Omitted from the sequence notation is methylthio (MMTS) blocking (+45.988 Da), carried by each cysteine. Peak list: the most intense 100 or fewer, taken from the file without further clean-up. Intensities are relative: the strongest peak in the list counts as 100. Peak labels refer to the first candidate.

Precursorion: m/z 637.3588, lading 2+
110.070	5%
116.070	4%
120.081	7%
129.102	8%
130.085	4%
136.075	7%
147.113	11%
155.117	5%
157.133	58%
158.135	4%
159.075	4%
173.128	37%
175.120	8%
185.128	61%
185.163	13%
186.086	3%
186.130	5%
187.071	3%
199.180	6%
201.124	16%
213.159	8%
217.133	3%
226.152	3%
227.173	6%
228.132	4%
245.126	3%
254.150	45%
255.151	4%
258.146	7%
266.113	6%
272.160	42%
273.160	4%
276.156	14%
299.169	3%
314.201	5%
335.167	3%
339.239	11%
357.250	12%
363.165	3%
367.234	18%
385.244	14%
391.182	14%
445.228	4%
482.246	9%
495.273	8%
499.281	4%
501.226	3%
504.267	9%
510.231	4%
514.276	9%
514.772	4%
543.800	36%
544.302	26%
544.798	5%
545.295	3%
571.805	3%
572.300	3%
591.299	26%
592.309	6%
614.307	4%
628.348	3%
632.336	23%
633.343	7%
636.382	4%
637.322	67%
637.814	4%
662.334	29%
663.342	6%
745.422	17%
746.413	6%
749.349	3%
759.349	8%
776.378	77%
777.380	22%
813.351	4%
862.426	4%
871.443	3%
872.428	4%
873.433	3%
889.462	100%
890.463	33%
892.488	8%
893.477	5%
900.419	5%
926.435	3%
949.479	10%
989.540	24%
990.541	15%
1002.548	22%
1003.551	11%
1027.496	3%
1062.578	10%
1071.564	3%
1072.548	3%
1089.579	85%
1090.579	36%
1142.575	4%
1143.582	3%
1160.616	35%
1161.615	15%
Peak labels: y1+ (147.113), y2+ (276.156), y3+ (391.182), y4+ (504.267), y5+ (591.299), y6+ (662.334), y7+ (776.378), y8+ (889.462), y9+ (1002.548), y10+ (1089.579), y11+ (1160.616), b2+ (185.128), b3+ (272.160), b4+ (385.244), y1-H2O+ (129.102), y1-NH3+ (130.085), y2-H2O+ (258.146), y7-NH3+ (759.349), y8-NH3+ (872.428), y10-H2O+ (1071.564), y10-NH3+ (1072.548), y11-H2O++ (571.805), b3-H2O+ (254.150), b4-H2O+ (367.234), a2+ (157.133), a4+ (357.250), p-H2O++ (628.348), int. AS (159.075), int. SI-CO (173.128), int. NA (186.086), int. IL-CO (199.180), int. SI (201.124), int. IL (227.173), int. LN (228.132), int. LNA (299.169), a2+ isotope (158.135), b2+ isotope (186.130), b3-H2O+ isotope (255.151), y6+ isotope (663.342), y7+ isotope (777.380), y8-NH3+ isotope (873.433), y8+ isotope (890.463), y9+ isotope (1003.551), y10+ isotope (1090.579), y11+ isotope (1161.615)
Suggested sequence: IASILNASLDEK
Match confidence: 99%
Modified residues: none; Calculated mass: 1272.6925 Da; Intensity explained: 67%; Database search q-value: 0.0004; Protein's organism: Rattus norvegicus; Measured neutral mass: 1272.703 Da; Stretches of unproven order: none
Likely interfering peptide: EGPPFISEAAVR/2 at m/z 636.84, with y1+ (175.120), b2+ (187.071), y6+ (632.336), y7+ (745.422), y8+ (892.488), y9+ (989.540)

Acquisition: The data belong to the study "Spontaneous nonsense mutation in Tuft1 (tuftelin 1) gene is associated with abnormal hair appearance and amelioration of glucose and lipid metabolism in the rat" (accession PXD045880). The biological material was derived from Rattus norvegicus. Sample conditions: strain: BXH6 recombinant inbred; material: liver; genotype: Tuft1 nonsense mutant. Digestion protease: trypsin. Fragmentation: HCD; instrument: Orbitrap Exploris 480.